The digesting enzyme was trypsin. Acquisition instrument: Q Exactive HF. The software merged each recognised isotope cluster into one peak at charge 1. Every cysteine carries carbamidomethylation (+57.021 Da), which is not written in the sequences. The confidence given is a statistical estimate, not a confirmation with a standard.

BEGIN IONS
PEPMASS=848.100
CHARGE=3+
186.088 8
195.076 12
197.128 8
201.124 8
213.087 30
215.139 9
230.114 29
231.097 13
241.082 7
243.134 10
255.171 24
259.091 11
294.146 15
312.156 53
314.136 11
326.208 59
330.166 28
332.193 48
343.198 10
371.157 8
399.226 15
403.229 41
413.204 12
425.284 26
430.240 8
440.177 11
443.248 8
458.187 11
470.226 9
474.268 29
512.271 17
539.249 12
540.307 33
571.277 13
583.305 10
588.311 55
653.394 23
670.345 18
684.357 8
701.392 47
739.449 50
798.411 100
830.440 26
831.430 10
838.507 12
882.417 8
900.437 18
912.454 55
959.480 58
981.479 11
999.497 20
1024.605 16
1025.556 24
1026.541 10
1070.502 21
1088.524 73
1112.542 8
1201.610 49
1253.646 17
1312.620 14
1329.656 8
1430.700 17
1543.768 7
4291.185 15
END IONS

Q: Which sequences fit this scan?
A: ETVLSGPTDVITQLEEELNAAGQK
Confidence: secure, 99%

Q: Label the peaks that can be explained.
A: {"y10+": 1088.52, "y9+": 959.48, "y6+": 588.31, "b3-H2O+": 312.16, "y11+": 1201.61, "y3+": 332.19, "y7+": 701.39, "y4+": 403.23, "b2-H2O+": 213.09, "y5+": 474.27, "int(TQ)": 230.11, "b3+": 330.17, "y8+": 830.44, "y10-H2O+": 1070.50, "b10+": 999.50, "b9+": 900.44, "b5-H2O+": 512.27, "y13+": 1430.70, "y6-NH3+": 571.28, "b2+": 231.10, "int(PTDV)": 413.20, "int(PTD)": 314.14, "int(EE)": 259.09, "b10-H2O+": 981.48, "int(ITQ)": 343.20, "int(LE)": 243.13, "int(IT)": 215.14, "b7+": 684.36, "int(IT-H2O)": 197.13, "b4+": 443.25, "y12+": 1329.66, "int(GPTD)": 371.16, "int(TV)": 201.12, "b9-H2O+": 882.42, "int(NA)": 186.09, "int(EE-H2O)": 241.08}

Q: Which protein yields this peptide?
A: Polyketide synthase (SMACR_03130, A0A8S9A1B2), residues 1082 to 1105 (not unique: other genes encoding it, 2).